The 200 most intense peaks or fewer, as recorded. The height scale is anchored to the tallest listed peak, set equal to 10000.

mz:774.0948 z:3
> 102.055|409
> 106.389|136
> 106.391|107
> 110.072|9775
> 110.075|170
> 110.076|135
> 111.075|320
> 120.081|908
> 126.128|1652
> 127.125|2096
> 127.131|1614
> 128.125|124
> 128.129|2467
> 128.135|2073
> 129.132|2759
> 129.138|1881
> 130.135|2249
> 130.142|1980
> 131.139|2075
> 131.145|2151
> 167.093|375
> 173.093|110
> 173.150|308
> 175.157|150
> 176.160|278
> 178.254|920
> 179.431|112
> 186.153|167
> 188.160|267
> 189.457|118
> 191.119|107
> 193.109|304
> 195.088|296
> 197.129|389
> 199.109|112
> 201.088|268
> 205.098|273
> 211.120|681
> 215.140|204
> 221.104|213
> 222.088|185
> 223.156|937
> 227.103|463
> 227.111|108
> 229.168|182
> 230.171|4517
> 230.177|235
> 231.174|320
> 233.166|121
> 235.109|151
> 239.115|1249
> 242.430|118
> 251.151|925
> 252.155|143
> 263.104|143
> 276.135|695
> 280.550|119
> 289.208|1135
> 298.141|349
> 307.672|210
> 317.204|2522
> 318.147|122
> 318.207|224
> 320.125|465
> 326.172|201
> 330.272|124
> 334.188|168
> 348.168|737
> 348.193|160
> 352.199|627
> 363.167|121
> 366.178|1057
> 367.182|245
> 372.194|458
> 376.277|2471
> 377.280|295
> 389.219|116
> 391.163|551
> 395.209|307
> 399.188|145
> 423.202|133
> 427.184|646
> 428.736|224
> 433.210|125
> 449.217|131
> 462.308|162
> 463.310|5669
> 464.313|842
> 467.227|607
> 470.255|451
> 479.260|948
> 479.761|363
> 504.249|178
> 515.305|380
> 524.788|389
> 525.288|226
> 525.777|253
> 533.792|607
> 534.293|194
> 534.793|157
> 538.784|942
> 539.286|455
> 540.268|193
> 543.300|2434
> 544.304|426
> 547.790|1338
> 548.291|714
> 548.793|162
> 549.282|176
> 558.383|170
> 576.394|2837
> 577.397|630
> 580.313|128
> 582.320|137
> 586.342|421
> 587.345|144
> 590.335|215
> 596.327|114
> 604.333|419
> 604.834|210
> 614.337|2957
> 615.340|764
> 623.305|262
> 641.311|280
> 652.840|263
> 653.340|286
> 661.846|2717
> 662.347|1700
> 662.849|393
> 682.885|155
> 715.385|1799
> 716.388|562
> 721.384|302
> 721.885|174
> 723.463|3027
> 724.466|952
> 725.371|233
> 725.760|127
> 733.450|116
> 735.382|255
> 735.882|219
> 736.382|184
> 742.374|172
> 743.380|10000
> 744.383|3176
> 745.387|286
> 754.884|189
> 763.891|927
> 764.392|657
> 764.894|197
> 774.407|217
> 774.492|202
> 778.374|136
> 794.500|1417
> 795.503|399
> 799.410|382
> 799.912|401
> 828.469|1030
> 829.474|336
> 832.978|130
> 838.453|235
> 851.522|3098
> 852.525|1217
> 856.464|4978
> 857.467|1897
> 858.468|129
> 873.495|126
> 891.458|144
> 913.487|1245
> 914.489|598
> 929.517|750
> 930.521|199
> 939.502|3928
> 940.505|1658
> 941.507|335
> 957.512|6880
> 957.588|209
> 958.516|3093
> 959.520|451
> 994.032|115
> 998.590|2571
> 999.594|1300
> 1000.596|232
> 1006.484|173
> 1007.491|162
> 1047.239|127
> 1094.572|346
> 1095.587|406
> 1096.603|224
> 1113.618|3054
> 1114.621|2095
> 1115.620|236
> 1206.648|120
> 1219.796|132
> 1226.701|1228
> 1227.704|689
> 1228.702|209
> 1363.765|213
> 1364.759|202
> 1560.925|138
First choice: (tmt)-SPEAEITHLDFGAFISK(tmt) (99%)
Modifications: a TMT 6/10/11-plex tag on the N-terminus and a TMT 6/10/11-plex tag on K17 | Theoretical neutral mass: 2319.2516 Da | Error: +4.7 ppm | Intensity explained: 89% | Source protein: Monogalactosyldiacylglycerol synthase (Dhaf_4379, B8FVI2) | Protein positions: 32-48 | Species: Desulfitobacterium hafniense
Peaks accounted for: 102.055 -> E immonium, 110.072 -> H immonium, 111.075 -> H immonium isotope, 120.081 -> F immonium, 126.128 -> reporter ion, 127.125 -> reporter ion, 127.131 -> reporter ion, 128.125 -> reporter ion, 128.129 -> reporter ion, 128.135 -> reporter ion, 129.132 -> reporter ion, 129.138 -> reporter ion, 130.135 -> reporter ion, 130.142 -> reporter ion, 131.139 -> reporter ion, 131.145 -> reporter ion, 173.093 -> internal EA-CO, 197.129 -> internal IT-H2O, 199.109 -> internal PE-CO, 201.088 -> internal EA, 205.098 -> internal FG, 211.120 -> internal TH-CO, 215.140 -> internal IT, 221.104 -> internal TH-H2O, 223.156 -> y2-H2O^2+, 227.103 -> internal PE, 230.171 -> tag ion, 231.174 -> tag ion isotope, 235.109 -> internal DF-CO, 239.115 -> internal TH, 251.151 -> internal HL, 252.155 -> internal HL isotope, 263.104 -> internal DF, 276.135 -> internal FGA, 289.208 -> a1, 298.141 -> internal PEA, 317.204 -> b1, 318.207 -> b1 isotope, 320.125 -> internal DFG, 334.188 -> internal ITH-H2O, 348.193 -> internal FIS, 352.199 -> internal ITH, 366.178 -> internal HLD, 367.182 -> internal HLD isotope, 376.277 -> y1, 377.280 -> y1 isotope, 389.219 -> internal GAFI, 391.163 -> internal DFGA, 423.202 -> internal FGAF, 427.184 -> internal PEAE, 433.210 -> internal LDFG, 463.310 -> y2, 464.313 -> y2 isotope, 467.227 -> internal THLD, 515.305 -> a3, 538.784 -> b8-H2O^2+, 539.286 -> b8-H2O^2+ isotope, 540.268 -> internal PEAEI, 543.300 -> b3, 544.304 -> b3 isotope, 547.790 -> b8^2+, 548.291 -> b8^2+ isotope, 548.793 -> b8^2+ 2nd isotope, 558.383 -> y3-H2O, 576.394 -> y3, 577.397 -> y3 isotope, 586.342 -> a4, 587.345 -> a4 isotope, 596.327 -> b4-H2O, 604.333 -> b9^2+, 604.834 -> b9^2+ isotope, 614.337 -> b4, 615.340 -> b4 isotope, 652.840 -> b10-H2O^2+, 653.340 -> b10-H2O^2+ isotope, 661.846 -> b10^2+, 662.347 -> b10^2+ isotope, 662.849 -> b10^2+ 2nd isotope, 715.385 -> a5, 716.388 -> a5 isotope, 723.463 -> y4, 724.466 -> y4 isotope, 725.371 -> b5-H2O, 735.382 -> b11^2+, 735.882 -> b11^2+ isotope, 736.382 -> b11^2+ 2nd isotope, 743.380 -> b5, 744.383 -> b5 isotope, 745.387 -> b5 2nd isotope, 754.884 -> b12-H2O^2+, 763.891 -> b12^2+, 764.392 -> b12^2+ isotope, 764.894 -> b12^2+ 2nd isotope, 794.500 -> y5, 795.503 -> y5 isotope, 799.410 -> b13^2+, 799.912 -> b13^2+ isotope, 828.469 -> a6, 829.474 -> a6 isotope, 838.453 -> b6-H2O, 851.522 -> y6, 852.525 -> y6 isotope, 856.464 -> b6, 857.467 -> b6 isotope, 858.468 -> b6 2nd isotope, 929.517 -> a7, 930.521 -> a7 isotope, 939.502 -> b7-H2O, 940.505 -> b7-H2O isotope, 941.507 -> b7-H2O 2nd isotope, 957.512 -> b7, 958.516 -> b7 isotope, 959.520 -> b7 2nd isotope, 994.032 -> y16-NH3^2+, 998.590 -> y7, 999.594 -> y7 isotope, 1000.596 -> y7 2nd isotope, 1094.572 -> b8, 1113.618 -> y8, 1114.621 -> y8 isotope, 1115.620 -> y8 2nd isotope, 1226.701 -> y9, 1227.704 -> y9 isotope, 1228.702 -> y9 2nd isotope, 1363.765 -> y10, 1364.759 -> y10 isotope

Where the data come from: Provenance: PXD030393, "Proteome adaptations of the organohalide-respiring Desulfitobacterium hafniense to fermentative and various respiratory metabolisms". This one is from Desulfitobacterium hafniense DCB-2. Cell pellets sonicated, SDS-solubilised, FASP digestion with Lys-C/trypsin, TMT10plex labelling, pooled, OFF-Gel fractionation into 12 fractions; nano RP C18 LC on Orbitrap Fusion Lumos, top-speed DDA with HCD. Sample conditions: strain: DCB-2; material: cells; extract: OFF-Gel peptide fraction; fraction: 02. The protease used was trypsin. The spectra come from Orbitrap Fusion Lumos, and fragmentation was by HCD.